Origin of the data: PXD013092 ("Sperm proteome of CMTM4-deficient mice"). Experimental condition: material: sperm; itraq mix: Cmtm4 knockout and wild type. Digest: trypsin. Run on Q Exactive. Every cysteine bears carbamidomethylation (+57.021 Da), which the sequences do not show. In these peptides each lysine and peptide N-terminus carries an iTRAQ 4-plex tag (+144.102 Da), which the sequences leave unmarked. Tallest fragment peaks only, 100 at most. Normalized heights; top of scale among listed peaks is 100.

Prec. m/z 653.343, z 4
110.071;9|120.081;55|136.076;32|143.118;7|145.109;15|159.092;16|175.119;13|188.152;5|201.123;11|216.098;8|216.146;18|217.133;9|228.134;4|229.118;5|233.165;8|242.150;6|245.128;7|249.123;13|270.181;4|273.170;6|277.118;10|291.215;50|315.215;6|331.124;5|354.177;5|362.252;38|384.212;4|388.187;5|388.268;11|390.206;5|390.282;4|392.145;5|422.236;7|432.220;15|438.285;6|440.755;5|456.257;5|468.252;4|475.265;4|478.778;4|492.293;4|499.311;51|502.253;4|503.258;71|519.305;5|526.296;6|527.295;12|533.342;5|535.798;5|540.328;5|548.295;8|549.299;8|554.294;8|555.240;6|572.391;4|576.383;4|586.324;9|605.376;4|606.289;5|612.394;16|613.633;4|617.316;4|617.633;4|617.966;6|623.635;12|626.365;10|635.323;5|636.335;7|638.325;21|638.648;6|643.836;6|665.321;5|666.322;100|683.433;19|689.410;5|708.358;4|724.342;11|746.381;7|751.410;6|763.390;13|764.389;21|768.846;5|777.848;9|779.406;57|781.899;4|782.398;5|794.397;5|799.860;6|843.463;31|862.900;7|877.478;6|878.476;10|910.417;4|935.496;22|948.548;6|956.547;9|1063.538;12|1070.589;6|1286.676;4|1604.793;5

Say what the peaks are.
* 291.215 = y_1 +K
* 362.252 = y_2 +A
* 499.311 = y_3 +H
* 612.394 = y_4 +I
* 683.433 = y_5 +A
* 843.463 = y_6 +C
* 422.236 = y_6^2+
* 956.547 = y_7 +L
* 478.778 = y_7^2+
* 1070.589 = y_8 +N
* 535.798 = y_8^2+
* 586.324 = y_9^2+ +T
* 1286.676 = y_10 +D
* 643.836 = y_10^2+
* 708.358 = y_11^2+ +E
* 781.899 = y_12^2+ +F
* 216.146 = b_1 +A
* 432.220 = b_3 +SE
* 503.258 = b_4 +A
* 666.322 = b_5 +Y
* 779.406 = b_6 +L
* 878.476 = b_7 +V
* 935.496 = b_8 +G
* 635.323 = y_10-NH3^2+
* 188.152 = a_1
* 475.265 = a_4
* 638.325 = a_5
* 751.410 = a_6
* 216.098 = int. TN
* 228.134 = int. NL
* 249.123 = int. FE-CO
* 270.181 = int. LVG
* 277.118 = int. FE
* 331.124 = int. DTN
* 392.145 = int. FED
* 110.071 = imm H
* 120.081 = imm F
* 136.076 = imm Y
* 145.109 = tag ion
* 782.398 = y_12^2+ iso1

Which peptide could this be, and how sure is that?
1) ASEAYLVGLFEDTNLCAIHAK [almost certain]

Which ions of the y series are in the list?
y1, y2, y3, y4, y5, y6, y7, y8, y9, y10, y11 and y12.

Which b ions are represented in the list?
b1, b3, b4, b5, b6, b7 and b8.

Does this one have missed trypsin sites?
No missed cleavages.